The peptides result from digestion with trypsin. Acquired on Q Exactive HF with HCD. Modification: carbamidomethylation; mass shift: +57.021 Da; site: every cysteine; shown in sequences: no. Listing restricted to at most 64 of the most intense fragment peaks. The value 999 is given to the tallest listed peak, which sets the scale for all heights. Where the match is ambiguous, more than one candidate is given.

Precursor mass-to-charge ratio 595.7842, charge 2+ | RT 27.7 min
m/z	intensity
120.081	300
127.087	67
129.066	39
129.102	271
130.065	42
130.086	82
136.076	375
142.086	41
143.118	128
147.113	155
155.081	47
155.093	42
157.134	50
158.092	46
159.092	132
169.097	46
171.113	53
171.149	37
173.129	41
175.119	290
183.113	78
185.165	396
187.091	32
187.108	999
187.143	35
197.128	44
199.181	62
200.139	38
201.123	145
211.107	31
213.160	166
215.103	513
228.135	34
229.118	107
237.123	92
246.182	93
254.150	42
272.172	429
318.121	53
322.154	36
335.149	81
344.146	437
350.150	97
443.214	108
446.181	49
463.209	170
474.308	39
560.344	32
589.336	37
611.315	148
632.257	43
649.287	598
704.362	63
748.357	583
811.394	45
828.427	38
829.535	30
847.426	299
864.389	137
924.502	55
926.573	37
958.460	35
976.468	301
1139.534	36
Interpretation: DVEVVWQCR (secure, 99%)
Modified residues: only the fixed ones
Molecular formula: C51H79N15O16S
Backbone bonds with an ion: 7 of 8
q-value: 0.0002
Order not fixed by the main ion series: D1-V2
Matched peaks: y(1)-NH3 158.09, W immonium 159.09, y(1) 175.12, a(2) 187.11, VE-CO internal 201.12, VE-H2O internal 211.11, b(2) 215.10, VE internal 229.12, y(2)-NH3 318.12, y(2) 335.15, b(3) 344.15, b(4) 443.21, y(3)-NH3 446.18, y(3) 463.21, y(4)-NH3 632.26, y(4) 649.29, y(5) 748.36, y(6) 847.43, y(7)-H2O 958.46, y(7) 976.47